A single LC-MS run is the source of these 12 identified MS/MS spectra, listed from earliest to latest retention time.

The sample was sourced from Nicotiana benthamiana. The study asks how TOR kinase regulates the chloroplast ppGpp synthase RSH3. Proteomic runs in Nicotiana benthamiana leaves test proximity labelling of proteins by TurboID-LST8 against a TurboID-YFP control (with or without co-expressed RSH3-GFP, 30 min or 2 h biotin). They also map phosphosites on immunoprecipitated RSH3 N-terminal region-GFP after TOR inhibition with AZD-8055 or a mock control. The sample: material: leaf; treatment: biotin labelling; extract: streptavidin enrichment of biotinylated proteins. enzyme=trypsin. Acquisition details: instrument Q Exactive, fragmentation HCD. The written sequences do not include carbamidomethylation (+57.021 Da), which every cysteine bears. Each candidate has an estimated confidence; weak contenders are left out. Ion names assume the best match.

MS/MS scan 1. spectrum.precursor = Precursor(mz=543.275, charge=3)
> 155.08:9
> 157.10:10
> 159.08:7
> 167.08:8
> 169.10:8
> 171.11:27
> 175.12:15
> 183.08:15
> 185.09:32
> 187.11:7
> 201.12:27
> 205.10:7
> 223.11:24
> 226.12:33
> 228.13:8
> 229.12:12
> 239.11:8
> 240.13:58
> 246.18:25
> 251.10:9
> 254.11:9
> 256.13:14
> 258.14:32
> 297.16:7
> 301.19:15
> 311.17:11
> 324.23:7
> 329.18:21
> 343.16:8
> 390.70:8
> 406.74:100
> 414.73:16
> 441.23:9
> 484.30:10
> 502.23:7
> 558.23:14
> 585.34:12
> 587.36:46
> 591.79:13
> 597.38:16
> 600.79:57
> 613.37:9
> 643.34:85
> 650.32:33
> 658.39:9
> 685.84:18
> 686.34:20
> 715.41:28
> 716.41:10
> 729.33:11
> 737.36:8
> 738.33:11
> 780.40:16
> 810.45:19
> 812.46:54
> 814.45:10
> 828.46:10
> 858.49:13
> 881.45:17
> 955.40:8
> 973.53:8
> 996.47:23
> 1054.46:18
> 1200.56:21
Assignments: y2 (246.18), y6 (643.34), y7 (780.40), y7++ (390.70), y8 (881.45), y8++ (441.23), y9 (996.47), y11 (1200.56), y11++ (600.79), y12++ (650.32), y13++ (685.84), b2 (159.08), b3 (258.14), b4 (329.18), b3-H2O (240.13), b4-H2O (311.17), a4 (301.19), AVG internal (228.13), y13++ M+1 (686.34)
Candidate peptides:
#1 GTVAVGFDTHPNGEVK | near certain, 99%

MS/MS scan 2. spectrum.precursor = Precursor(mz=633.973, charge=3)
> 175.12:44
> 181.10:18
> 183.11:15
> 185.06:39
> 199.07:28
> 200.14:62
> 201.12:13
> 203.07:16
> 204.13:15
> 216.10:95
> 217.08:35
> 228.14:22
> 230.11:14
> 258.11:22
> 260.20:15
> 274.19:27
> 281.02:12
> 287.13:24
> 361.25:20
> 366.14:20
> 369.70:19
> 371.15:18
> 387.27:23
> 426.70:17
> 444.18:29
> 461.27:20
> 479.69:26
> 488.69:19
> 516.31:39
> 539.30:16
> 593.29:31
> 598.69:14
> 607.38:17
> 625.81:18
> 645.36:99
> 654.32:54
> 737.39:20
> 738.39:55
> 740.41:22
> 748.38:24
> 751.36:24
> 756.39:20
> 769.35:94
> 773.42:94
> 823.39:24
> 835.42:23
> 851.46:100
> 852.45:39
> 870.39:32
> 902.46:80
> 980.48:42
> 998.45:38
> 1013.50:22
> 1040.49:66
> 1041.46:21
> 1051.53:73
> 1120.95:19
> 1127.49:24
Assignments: y1 (175.12), y2 (274.19), y3 (387.27), y4 (516.31), y5 (645.36), y6 (773.42), y7 (902.46), b4 (444.18), b6 (654.32), b7 (769.35), b8 (870.39), b9 (998.45), b10 (1127.49), y6-NH3 (756.39), y8-NH3 (1013.50), b8-H2O++ (426.70), a2 (203.07)
Candidate peptides:
#1 DDGRPIDTQEQEELVR | near certain, 99%

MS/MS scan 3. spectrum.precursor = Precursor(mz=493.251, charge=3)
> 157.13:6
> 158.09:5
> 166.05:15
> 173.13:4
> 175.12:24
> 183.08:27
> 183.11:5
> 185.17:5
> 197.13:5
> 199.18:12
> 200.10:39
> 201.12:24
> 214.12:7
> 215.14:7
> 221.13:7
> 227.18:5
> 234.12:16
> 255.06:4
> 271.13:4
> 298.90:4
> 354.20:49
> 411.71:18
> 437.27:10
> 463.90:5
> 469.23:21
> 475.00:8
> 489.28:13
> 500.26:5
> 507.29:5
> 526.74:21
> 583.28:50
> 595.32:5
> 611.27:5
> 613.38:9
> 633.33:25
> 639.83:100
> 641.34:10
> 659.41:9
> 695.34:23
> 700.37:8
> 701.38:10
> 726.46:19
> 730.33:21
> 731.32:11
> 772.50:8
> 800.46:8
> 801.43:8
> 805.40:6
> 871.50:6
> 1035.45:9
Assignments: y1 (175.12), y6++ (354.20), y7++ (411.71), y8++ (469.23), y9++ (526.74), y10++ (583.28), y11++ (639.83), b2 (200.10), y1-NH3 (158.09), y7-NH3 (805.40), y9-NH3 (1035.45), y12-NH3++ (695.34), b2-NH3 (183.08), LL-CO internal (199.18), LL internal (227.18)
Candidate peptides:
#1 AQLLDDDGRGYVR | near certain, 99%

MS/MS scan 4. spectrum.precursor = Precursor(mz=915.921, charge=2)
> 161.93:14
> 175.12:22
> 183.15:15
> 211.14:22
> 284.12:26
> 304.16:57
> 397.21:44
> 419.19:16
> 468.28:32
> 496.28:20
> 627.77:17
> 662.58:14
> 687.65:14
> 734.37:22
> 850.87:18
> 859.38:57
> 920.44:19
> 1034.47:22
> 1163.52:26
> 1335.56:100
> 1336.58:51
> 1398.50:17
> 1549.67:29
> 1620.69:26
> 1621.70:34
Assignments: y1 (175.12), y2 (304.16), y3 (419.19), y6 (734.37), y8 (920.44), y9 (1034.47), y10 (1163.52), y12 (1335.56), y14 (1549.67), y15 (1620.69), y16++ (859.38), b2 (211.14), b4 (397.21), b5 (496.28), y16-NH3++ (850.87), a2 (183.15), a5 (468.28), PAD internal (284.12), y15 M+1 (1621.70)
Candidate peptides:
#1 LPADVGDENGETTIDER | near certain, 99%

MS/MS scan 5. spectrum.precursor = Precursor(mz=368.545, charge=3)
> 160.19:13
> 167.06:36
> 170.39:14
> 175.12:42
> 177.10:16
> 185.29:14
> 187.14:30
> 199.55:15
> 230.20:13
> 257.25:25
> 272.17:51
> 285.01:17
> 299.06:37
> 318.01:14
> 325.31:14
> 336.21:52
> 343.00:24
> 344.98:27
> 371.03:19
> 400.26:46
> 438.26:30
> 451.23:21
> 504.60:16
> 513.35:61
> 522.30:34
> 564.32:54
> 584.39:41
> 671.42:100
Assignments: y1 (175.12), y2 (272.17), y3 (400.26), y4 (513.35), y5 (584.39), y6 (671.42), y6++ (336.21), y8++ (438.26)
Candidate peptides:
#1 LDGFSAIKPR | near certain, 99%

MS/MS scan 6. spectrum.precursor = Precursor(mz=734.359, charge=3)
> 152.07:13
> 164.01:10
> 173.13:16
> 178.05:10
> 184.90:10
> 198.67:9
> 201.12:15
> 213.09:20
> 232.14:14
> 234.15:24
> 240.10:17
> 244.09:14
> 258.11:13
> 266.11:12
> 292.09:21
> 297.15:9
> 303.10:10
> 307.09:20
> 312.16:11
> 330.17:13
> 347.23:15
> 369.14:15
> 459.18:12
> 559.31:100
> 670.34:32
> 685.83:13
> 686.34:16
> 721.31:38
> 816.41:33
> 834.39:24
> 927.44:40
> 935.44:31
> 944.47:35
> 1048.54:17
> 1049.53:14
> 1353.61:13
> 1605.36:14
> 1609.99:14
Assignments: y2 (234.15), y3 (347.23), y5 (559.31), y7 (816.41), y8 (944.47), b2 (201.12), b3 (330.17), b6 (686.34), y6-NH3 (670.34), y8-NH3 (927.44), y12-NH3++ (685.83), b3-H2O (312.16), a2 (173.13), PD internal (213.09), EQ-H2O internal (240.10), NE internal (244.09), EQ internal (258.11), QQDS internal (459.18)
Candidate peptides:
#1 ISELNEQQDSLQEQPDLSK | very likely, 90%

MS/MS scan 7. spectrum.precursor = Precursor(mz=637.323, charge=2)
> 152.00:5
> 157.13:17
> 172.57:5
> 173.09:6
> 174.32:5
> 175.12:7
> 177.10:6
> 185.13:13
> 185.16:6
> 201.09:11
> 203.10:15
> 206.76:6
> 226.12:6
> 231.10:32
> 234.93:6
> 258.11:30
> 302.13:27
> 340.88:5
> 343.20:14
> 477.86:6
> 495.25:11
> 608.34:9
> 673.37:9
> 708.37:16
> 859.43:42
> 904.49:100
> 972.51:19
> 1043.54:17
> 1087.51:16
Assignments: y1 (175.12), y6 (673.37), y8 (859.43), y9 (972.51), y10 (1043.54), b2 (231.10), b3 (302.13), a2 (203.10)
Candidate peptides:
#1 TEALGEVLNGDR | very likely, 90%

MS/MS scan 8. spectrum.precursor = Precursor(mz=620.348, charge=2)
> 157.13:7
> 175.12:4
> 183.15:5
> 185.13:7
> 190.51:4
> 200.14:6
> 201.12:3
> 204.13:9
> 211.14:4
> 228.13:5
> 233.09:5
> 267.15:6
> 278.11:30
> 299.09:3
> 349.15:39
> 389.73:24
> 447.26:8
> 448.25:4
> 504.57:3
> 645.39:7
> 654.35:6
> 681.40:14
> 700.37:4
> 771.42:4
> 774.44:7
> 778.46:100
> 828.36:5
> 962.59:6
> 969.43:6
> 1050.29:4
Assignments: y1 (175.12), y6 (681.40), y7 (778.46), y7++ (389.73), b2 (278.11), b3 (349.15), AL-CO internal (157.13), LP-CO internal (183.15), AL internal (185.13), LP internal (211.14)
Candidate peptides:
#1 YNALPPLPAQR | near certain, 99%

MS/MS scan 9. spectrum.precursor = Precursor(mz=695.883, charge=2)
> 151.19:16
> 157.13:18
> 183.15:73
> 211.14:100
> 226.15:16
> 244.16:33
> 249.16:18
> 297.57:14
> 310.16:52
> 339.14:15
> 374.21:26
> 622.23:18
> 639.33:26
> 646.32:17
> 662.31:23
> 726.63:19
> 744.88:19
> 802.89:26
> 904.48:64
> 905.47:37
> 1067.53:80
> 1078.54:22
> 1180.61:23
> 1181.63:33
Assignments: y2 (244.16), y10 (904.48), y11 (1067.53), y12 (1180.61), b2 (211.14), y2-H2O (226.15), a2 (183.15), PLY internal (374.21), y12 M+1 (1181.63)
Candidate peptides:
#1 IPLYGSGASLSTPK | very likely, 90%

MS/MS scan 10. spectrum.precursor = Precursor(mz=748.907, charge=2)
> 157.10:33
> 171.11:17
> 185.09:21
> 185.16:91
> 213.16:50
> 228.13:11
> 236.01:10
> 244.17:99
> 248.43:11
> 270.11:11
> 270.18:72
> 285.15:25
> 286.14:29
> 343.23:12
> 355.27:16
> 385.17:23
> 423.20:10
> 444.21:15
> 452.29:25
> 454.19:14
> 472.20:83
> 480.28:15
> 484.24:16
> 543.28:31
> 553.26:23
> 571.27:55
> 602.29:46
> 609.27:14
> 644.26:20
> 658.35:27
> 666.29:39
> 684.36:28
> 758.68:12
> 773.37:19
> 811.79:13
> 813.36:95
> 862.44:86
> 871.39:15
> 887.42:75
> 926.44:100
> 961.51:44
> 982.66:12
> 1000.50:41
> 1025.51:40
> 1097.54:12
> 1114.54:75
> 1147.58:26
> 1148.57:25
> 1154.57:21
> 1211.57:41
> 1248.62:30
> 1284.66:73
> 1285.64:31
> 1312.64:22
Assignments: y2 (244.17), y3 (343.23), y6 (658.35), y7 (773.37), y8 (887.42), y8++ (444.21), y9 (1000.50), y10 (1114.54), y12 (1284.66), b2 (213.16), b3 (270.18), b11 (1154.57), y10-NH3 (1097.54), b5-NH3 (480.28), a2 (185.16), GLN internal (285.15)
Candidate peptides:
#1 LVGLNLNDSNNVPK | near certain, 99%
Probably mixed in: SPTGEVIFGGETM[+15.9949]R, 2+, precursor 748.86. Ions: b2 (185.09), b3 (286.14), b5 (472.20), b6 (571.27), y5 (609.27), y6 (666.29), y7 (813.36), y8 (926.44), y9 (1025.51), y11 (1211.57)

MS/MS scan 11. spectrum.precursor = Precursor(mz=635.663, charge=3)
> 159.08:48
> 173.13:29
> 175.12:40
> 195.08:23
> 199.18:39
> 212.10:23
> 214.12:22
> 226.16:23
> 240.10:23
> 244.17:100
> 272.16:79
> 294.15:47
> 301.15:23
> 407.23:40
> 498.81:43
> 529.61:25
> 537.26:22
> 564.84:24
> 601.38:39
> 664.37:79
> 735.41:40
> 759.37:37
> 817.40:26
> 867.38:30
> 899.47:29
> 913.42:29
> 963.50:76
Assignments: y2 (294.15), y3 (407.23), y6 (664.37), y7 (735.41), y9 (963.50), y16++ (817.40), b2 (159.08), b3 (272.16), a3 (244.17), VN internal (214.12)
Candidate peptides:
#1 SAIAAAEQTVNNAGTVIM[+15.9949]K | very likely, 90%

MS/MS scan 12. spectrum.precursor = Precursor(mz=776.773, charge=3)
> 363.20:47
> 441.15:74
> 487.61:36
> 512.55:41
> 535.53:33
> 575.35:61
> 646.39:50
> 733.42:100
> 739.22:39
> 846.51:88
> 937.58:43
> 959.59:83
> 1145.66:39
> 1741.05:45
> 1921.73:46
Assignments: y3 (363.20), y5 (575.35), y6 (646.39), y7 (733.42), y8 (846.51), y9 (959.59)
Candidate peptides:
#1 SASDIVLTEPGLSVIISAVLTSR | very likely, 90%